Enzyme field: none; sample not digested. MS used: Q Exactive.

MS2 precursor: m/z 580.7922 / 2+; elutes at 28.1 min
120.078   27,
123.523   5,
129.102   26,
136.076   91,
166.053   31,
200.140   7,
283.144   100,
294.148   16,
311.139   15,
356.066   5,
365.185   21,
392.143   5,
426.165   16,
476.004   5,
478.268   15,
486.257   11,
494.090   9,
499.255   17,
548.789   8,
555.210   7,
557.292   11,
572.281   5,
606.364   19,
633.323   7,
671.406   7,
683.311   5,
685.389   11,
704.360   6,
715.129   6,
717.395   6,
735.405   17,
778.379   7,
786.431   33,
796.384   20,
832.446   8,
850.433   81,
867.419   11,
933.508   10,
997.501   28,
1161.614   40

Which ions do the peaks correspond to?
y1 166.053, y2 294.148, y3 365.185, y4 478.268, y5 606.364, y6 735.405, y7 850.433, y8 997.501, y8(2+) 499.255, b2 311.139, b3 426.165, b4 555.210, b6 796.384, b7 867.419, y6-64 671.406, y6-18 717.395, y7-64 786.431, y8-64 933.508, b6-18 778.379, a2 283.144, precursor-64(2+) 548.789, AK internal 200.140, FDE internal 392.143, DEKI internal 486.257, imm(Y) 136.076

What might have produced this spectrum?
1. YFDEKIAKM[+15.9949] - confident, 99%

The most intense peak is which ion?
Identity of m/z 283.144: a2 - the first 2 residues (YF), charge 1+, minus CO.

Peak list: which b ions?
b2, b3, b4, b6 and b7.